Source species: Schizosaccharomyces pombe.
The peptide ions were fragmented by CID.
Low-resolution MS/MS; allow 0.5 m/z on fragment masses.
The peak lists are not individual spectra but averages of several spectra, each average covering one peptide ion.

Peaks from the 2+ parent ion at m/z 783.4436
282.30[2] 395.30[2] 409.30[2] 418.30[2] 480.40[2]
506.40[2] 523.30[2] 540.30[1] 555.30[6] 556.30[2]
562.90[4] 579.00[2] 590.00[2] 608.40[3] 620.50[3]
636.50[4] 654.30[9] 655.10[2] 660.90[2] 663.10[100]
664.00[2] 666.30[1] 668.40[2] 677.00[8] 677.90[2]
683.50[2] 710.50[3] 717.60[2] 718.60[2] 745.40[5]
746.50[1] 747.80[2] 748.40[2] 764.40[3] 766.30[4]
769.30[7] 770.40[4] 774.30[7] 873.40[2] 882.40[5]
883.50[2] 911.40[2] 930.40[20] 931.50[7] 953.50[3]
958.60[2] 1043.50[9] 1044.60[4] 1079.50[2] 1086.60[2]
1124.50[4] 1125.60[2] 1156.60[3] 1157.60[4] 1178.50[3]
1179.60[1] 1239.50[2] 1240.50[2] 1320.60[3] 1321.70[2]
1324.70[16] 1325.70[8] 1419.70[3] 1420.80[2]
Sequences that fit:
- LQPALLGQHQAYVK | 99%
Elemental formula: C72H116N20O19 | Calculated mass: 1564.8726 Da | Bond coverage: 11 of 13 | Species: Schizosaccharomyces pombe | Stretches of unproven order: L1-Q2, P3-A4
Annotation: 663.10 [y12++], 930.40 [y8], 1324.70 [y12], 1043.50 [y9], 654.30 [y12-NH3++ or y12-H2O++], 1325.70 [y12 13C], 774.30 [prec-H2O++], 931.50 [y8 13C], 745.40 [y6], 636.50 [b6], 1157.60 [b11], 1044.60 [y9 13C], 1156.60 [y10], 1419.70 [b13], 1320.60 [b12], 579.00 [y10++], 873.40 [y7], 958.60 [b9], 1086.60 [b10], 523.30 [b5], 1420.80 [b13 13C], 1321.70 [b12 13C], 746.50 [y6 13C]